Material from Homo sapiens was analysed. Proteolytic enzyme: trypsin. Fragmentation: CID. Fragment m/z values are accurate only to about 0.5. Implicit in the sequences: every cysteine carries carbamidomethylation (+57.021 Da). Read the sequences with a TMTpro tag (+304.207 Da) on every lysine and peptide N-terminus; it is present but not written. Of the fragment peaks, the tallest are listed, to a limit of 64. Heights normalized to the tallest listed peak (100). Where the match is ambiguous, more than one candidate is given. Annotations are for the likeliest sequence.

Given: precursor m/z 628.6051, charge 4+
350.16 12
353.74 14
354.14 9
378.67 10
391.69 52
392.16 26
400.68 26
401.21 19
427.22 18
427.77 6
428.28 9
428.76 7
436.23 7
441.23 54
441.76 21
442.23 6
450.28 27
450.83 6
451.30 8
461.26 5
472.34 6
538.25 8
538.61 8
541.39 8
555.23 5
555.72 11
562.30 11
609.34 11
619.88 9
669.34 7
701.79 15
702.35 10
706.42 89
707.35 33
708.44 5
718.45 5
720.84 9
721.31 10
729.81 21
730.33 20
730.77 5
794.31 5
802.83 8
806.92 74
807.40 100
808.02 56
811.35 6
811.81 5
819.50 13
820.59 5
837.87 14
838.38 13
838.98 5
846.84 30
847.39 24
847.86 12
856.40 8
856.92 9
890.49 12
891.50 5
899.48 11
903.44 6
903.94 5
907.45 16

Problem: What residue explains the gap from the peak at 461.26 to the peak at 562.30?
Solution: A gap of 101.04 fits threonine (T), residue mass 101.05.

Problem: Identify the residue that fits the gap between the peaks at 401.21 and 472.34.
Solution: The match is alanine (A): gap 71.13, residue mass 71.04.

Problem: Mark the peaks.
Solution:
350.16,b4^2
353.74,y6^2
400.68,b5^2
401.21,y3
450.28,b6^2
461.26,b2
472.34,y4
555.72,y10^2 or b8^2
562.30,b3
609.34,y5
701.79,y12^2 or b10^2
706.42,y6
707.35,y6 M+1
729.81,b11^2
807.40,y14^2
811.35,b12^2
819.50,y7
820.59,y7 M+1
846.84,b13^2
856.92,y15^2
890.49,y8
891.50,y8 M+1
899.48,b6
903.44,b14^2
907.45,y16^2

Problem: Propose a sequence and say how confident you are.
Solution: GVTHTVPIYEGYALPHAILR 0.99

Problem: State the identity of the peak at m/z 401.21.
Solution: m/z 401.21 = y3; the last 3 residues (ILR), charge 1+.

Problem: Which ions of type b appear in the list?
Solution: b2, b3, b4, b5, b6, b11, b12, b13 and b14.